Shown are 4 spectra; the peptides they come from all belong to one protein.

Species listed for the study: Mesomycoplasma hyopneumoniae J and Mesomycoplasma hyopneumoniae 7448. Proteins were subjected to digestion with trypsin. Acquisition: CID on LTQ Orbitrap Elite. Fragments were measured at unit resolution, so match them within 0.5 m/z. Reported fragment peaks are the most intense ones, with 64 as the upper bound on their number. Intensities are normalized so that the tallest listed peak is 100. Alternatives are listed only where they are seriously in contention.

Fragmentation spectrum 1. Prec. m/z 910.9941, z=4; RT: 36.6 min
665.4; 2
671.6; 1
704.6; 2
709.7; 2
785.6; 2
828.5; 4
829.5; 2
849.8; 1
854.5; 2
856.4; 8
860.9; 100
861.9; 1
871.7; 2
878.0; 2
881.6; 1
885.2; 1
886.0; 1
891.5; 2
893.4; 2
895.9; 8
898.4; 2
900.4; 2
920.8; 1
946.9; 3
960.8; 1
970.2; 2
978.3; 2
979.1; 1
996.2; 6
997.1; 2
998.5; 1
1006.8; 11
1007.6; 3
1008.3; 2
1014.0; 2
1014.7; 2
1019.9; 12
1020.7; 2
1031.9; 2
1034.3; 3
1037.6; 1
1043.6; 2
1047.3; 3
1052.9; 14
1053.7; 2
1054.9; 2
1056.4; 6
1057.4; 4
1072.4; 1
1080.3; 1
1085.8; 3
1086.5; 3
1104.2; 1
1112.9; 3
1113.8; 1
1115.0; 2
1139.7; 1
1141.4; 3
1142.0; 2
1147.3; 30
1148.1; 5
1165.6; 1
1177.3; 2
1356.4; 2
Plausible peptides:
1) TTPSVVAFKNNEEIVGDAAKRQLETNPEAIASIK (confidence 99%)
Identified fragments:
665.4; 2 <?>
671.6; 1 <?>
704.6; 2 <?>
709.7; 2 <?>
785.6; 2 <?>
828.5; 4 <y8>
829.5; 2 <y8 13C>
849.8; 1 <?>
854.5; 2 <?>
856.4; 8 <?>
860.9; 100 <?>
861.9; 1 <?>
871.7; 2 <?>
878.0; 2 <?>
881.6; 1 <?>
885.2; 1 <?>
886.0; 1 <?>
891.5; 2 <?>
893.4; 2 <?>
895.9; 8 <?>
898.4; 2 <?>
900.4; 2 <?>
920.8; 1 <?>
946.9; 3 <?>
960.8; 1 <?>
970.2; 2 <?>
978.3; 2 <?>
979.1; 1 <?>
996.2; 6 <?>
997.1; 2 <?>
998.5; 1 <?>
1006.8; 11 <y19²⁺>
1007.6; 3 <?>
1008.3; 2 <?>
1014.0; 2 <?>
1014.7; 2 <?>
1019.9; 12 <y28³⁺>
1020.7; 2 <?>
1031.9; 2 <?>
1034.3; 3 <?>
1037.6; 1 <?>
1043.6; 2 <?>
1047.3; 3 <?>
1052.9; 14 <y29³⁺>
1053.7; 2 <?>
1054.9; 2 <?>
1056.4; 6 <y20²⁺>
1057.4; 4 <?>
1072.4; 1 <?>
1080.3; 1 <?>
1085.8; 3 <?>
1086.5; 3 <?>
1104.2; 1 <?>
1112.9; 3 <y21²⁺>
1113.8; 1 <?>
1115.0; 2 <?>
1139.7; 1 <?>
1141.4; 3 <?>
1142.0; 2 <?>
1147.3; 30 <y32³⁺>
1148.1; 5 <?>
1165.6; 1 <?>
1177.3; 2 <?>
1356.4; 2 <?>

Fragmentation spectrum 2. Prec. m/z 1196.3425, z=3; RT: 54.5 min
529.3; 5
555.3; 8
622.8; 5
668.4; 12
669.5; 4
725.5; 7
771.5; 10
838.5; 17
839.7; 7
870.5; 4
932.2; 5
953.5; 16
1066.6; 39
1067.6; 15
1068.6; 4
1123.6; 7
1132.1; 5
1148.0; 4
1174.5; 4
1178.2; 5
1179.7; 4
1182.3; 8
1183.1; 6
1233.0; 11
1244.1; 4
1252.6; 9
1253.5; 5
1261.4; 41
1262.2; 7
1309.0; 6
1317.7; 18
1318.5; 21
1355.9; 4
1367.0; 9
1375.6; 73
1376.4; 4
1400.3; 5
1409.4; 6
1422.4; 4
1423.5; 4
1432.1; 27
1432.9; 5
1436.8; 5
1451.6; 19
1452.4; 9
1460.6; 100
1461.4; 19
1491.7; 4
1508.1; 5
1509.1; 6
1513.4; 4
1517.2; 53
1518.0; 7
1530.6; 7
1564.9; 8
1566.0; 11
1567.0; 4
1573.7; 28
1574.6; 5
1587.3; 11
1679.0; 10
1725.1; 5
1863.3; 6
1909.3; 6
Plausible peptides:
1) AKEIILGIDLGTTNSVVAIIENQKPVVLENPNGK (confidence 99%)
Identified fragments:
529.3; 5 <y5>
555.3; 8 <b5>
622.8; 5 <?>
668.4; 12 <b6>
669.5; 4 <b6 13C>
725.5; 7 <b7>
771.5; 10 <y7>
838.5; 17 <b8>
839.7; 7 <?>
870.5; 4 <y8>
932.2; 5 <y17²⁺>
953.5; 16 <b9>
1066.6; 39 <y10 or b10>
1067.6; 15 <?>
1068.6; 4 <?>
1123.6; 7 <b11>
1132.1; 5 <?>
1148.0; 4 <?>
1174.5; 4 <?>
1178.2; 5 <?>
1179.7; 4 <?>
1182.3; 8 <y22²⁺>
1183.1; 6 <?>
1233.0; 11 <y23²⁺>
1244.1; 4 <?>
1252.6; 9 <?>
1253.5; 5 <?>
1261.4; 41 <y24²⁺ or b24²⁺>
1262.2; 7 <?>
1309.0; 6 <?>
1317.7; 18 <y25²⁺>
1318.5; 21 <?>
1355.9; 4 <?>
1367.0; 9 <?>
1375.6; 73 <y26²⁺>
1376.4; 4 <?>
1400.3; 5 <?>
1409.4; 6 <?>
1422.4; 4 <?>
1423.5; 4 <?>
1432.1; 27 <y27²⁺>
1432.9; 5 <?>
1436.8; 5 <y13>
1451.6; 19 <y28-H2O²⁺>
1452.4; 9 <?>
1460.6; 100 <y28²⁺>
1461.4; 19 <?>
1491.7; 4 <?>
1508.1; 5 <?>
1509.1; 6 <?>
1513.4; 4 <?>
1517.2; 53 <y29²⁺>
1518.0; 7 <?>
1530.6; 7 <?>
1564.9; 8 <?>
1566.0; 11 <y14>
1567.0; 4 <y14 13C>
1573.7; 28 <y30²⁺>
1574.6; 5 <?>
1587.3; 11 <b30²⁺>
1679.0; 10 <y15>
1725.1; 5 <b17>
1863.3; 6 <?>
1909.3; 6 <b19>

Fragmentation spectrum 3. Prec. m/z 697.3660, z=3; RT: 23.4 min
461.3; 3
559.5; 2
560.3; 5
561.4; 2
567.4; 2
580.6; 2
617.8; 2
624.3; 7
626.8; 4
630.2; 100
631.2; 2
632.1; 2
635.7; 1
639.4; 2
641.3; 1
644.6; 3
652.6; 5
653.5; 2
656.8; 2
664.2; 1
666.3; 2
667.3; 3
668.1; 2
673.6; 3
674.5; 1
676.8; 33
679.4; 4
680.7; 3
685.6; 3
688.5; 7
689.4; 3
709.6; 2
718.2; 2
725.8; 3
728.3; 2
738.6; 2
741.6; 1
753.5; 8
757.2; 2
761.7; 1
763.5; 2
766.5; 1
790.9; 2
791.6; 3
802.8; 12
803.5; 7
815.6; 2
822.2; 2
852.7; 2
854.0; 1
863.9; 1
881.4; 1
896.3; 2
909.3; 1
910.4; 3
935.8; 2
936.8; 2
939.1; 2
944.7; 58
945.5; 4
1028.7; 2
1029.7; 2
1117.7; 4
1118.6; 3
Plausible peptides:
1) TTPSVVAFKNNEEIVGDAAK (confidence 99%)
Identified fragments:
461.3; 3 <y5>
559.5; 2 <?>
560.3; 5 <y6>
561.4; 2 <y6 13C>
567.4; 2 <b6-H2O>
580.6; 2 <?>
617.8; 2 <?>
624.3; 7 <?>
626.8; 4 <?>
630.2; 100 <y18³⁺>
631.2; 2 <?>
632.1; 2 <?>
635.7; 1 <?>
639.4; 2 <?>
641.3; 1 <?>
644.6; 3 <?>
652.6; 5 <?>
653.5; 2 <?>
656.8; 2 <?>
664.2; 1 <?>
666.3; 2 <?>
667.3; 3 <?>
668.1; 2 <?>
673.6; 3 <?>
674.5; 1 <?>
676.8; 33 <?>
679.4; 4 <?>
680.7; 3 <?>
685.6; 3 <?>
688.5; 7 <?>
689.4; 3 <?>
709.6; 2 <?>
718.2; 2 <?>
725.8; 3 <?>
728.3; 2 <?>
738.6; 2 <?>
741.6; 1 <?>
753.5; 8 <y14²⁺>
757.2; 2 <?>
761.7; 1 <?>
763.5; 2 <?>
766.5; 1 <?>
790.9; 2 <?>
791.6; 3 <?>
802.8; 12 <y15²⁺>
803.5; 7 <b8>
815.6; 2 <b15²⁺>
822.2; 2 <?>
852.7; 2 <?>
854.0; 1 <?>
863.9; 1 <?>
881.4; 1 <?>
896.3; 2 <?>
909.3; 1 <?>
910.4; 3 <?>
935.8; 2 <?>
936.8; 2 <?>
939.1; 2 <?>
944.7; 58 <y18²⁺>
945.5; 4 <?>
1028.7; 2 <?>
1029.7; 2 <?>
1117.7; 4 <?>
1118.6; 3 <?>

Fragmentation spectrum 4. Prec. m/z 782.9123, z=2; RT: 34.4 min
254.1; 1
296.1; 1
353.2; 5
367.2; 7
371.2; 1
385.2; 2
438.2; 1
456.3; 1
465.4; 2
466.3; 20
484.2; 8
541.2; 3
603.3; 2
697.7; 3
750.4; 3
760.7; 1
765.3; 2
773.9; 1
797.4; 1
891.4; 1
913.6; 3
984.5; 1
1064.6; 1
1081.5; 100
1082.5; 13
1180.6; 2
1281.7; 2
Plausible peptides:
1) AVITVPAYFDNAQR (confidence 99%)
Identified fragments:
254.1; 1 <?>
296.1; 1 <?>
353.2; 5 <?>
367.2; 7 <b4-H2O>
371.2; 1 <?>
385.2; 2 <?>
438.2; 1 <?>
456.3; 1 <?>
465.4; 2 <?>
466.3; 20 <b5-H2O>
484.2; 8 <?>
541.2; 3 <y9²⁺>
603.3; 2 <y5>
697.7; 3 <y12²⁺>
750.4; 3 <y6>
760.7; 1 <?>
765.3; 2 <?>
773.9; 1 <?>
797.4; 1 <?>
891.4; 1 <?>
913.6; 3 <y7>
984.5; 1 <?>
1064.6; 1 <?>
1081.5; 100 <y9>
1082.5; 13 <y9 13C>
1180.6; 2 <y10>
1281.7; 2 <?>

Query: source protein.
Chaperone protein DnaK (dnaK, Q4AAR4, Mesomycoplasma hyopneumoniae).

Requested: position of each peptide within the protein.
AKEIILGIDLGTTNSVVAIIENQKPVVLENPNGK (2-35), TTPSVVAFKNNEEIVGDAAK (37-56), TTPSVVAFKNNEEIVGDAAKRQLETNPEAIASIK (37-70), AVITVPAYFDNAQR (114-127).

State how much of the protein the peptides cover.
14% (82 of 600 residues).